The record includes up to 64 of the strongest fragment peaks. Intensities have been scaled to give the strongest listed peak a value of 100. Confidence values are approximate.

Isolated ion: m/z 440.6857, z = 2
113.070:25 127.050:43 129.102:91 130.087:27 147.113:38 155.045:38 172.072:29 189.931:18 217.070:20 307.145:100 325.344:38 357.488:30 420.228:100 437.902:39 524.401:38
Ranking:
1. GNEC(cam)LC(cam)K [98%]
Mods: carbamidomethylation on C4 and carbamidomethylation on C6 | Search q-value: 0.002 | Species: Drosophila melanogaster | Measured neutral mass: 879.357 Da
Matched peaks: 129.10 is y1-H2O+, 130.09 is y1-NH3+, 147.11 is y1+, 155.05 is b2-NH3+, 172.07 is b2+, 307.15 is y2+, 420.23 is y3+

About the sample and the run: Origin (species): Drosophila melanogaster. Proteomic analysis of sperm isolated from seminal vesicles of Drosophila melanogaster males to expand the sperm proteome. Sperm came from 7-day-old virgin and mated males, about 300 males pooled per replicate, with two biological replicates per condition planned. Cleavage enzyme: trypsin. The instrument was Q Exactive.